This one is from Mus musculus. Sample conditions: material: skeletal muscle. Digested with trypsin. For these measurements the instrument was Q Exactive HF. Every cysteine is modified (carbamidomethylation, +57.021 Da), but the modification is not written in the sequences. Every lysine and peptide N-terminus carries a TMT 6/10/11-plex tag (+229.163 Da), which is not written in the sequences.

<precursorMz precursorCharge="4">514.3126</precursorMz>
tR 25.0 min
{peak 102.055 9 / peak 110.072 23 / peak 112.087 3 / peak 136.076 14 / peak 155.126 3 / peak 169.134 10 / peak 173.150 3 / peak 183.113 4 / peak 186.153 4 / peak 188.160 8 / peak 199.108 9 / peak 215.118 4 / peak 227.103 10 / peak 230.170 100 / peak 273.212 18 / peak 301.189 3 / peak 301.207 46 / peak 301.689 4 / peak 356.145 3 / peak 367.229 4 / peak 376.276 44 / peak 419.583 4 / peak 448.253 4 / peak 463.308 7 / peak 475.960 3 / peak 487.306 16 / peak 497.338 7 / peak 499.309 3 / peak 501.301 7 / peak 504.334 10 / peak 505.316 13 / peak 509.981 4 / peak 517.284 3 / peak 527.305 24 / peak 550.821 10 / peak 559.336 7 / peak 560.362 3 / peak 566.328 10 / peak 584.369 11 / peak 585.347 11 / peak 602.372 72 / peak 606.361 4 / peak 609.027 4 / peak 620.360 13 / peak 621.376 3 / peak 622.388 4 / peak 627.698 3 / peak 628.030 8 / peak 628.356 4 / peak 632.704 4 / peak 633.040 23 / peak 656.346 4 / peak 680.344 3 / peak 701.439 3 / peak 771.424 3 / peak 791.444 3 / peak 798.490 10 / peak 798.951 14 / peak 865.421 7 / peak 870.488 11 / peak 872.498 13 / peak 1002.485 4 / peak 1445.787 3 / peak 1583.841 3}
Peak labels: {"376.276": "y1 +K", "505.316": "y2 +E", "602.372": "y3 +P", "301.689": "y3 2+", "701.439": "y4 +V", "798.490": "y5 +P", "509.981": "y9 3+", "585.347": "y11 3+ +PE", "301.207": "b1 +A", "527.305": "b3 +PE", "656.346": "b4 +E", "550.821": "b6 2+ +SK", "419.583": "b7 3+ +R", "487.306": "y2-H2O", "620.360": "b7-NH3 2+", "273.212": "a1", "499.309": "a3", "199.108": "internal PE-CO", "227.103": "internal PE", "356.145": "internal PEE", "102.055": "imm. E", "112.087": "imm. R-NH3", "230.170": "tag ion"}
Likeliest peptide: APEESKRPVPEK
Match confidence: 99%
Alternatives: -
PTMs: only the fixed ones | Molecular formula: C83[13C]12H159N20[15N]3O26 | Precursor error: +3.5 ppm | Matched intensity: 61% | From protein: Titin (Ttn, A2ASS6) | Position in protein: 10481-10492 | Residues the ladder does not order: P2-E3, S5-K6
Apparently also in the isolation window: EGTYQGHHTPIVQK/4 at m/z 514.04, with y2 504.334, b3 517.284, b4 680.344, b6 865.421, b7 1002.485